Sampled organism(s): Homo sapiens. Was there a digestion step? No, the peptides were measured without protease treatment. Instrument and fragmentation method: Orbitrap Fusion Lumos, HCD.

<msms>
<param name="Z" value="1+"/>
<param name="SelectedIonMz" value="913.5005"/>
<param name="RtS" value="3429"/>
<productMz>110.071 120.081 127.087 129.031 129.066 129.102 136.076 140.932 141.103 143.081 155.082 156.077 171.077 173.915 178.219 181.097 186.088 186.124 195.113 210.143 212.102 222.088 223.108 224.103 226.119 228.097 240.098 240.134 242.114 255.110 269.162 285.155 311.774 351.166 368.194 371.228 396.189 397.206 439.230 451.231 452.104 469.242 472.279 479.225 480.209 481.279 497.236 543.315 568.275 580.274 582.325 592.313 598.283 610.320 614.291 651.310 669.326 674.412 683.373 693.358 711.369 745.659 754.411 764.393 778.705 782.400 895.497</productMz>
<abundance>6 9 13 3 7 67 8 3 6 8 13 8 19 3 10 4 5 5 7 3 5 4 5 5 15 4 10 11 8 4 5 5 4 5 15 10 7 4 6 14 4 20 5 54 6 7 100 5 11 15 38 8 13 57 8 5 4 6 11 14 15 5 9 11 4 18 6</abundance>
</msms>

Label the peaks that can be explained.
674.412,y6
240.098,b2
368.194,b3
497.236,b4
610.320,b5
711.369,b6
782.400,b7
479.225,b4-H2O
480.209,b4-NH3
592.313,b5-H2O
693.358,b6-H2O
764.393,b7-H2O
212.102,a2
469.242,a4
582.325,a5
683.373,a6
754.411,a7
895.497,prec-H2O
371.228,int(KEI)
472.279,int(KEIT)

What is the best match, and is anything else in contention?
[Gln->pyro-Glu]-QQKEITAL (confidence 0.99)

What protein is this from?
Butyrophilin subfamily 3 member A2 (BTN3A2, P78410), residues 273 to 280.

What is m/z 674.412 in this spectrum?
Peak m/z 674.412 -> y6: the last 6 residues (KEITAL), charge 1+.

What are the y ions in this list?
y6.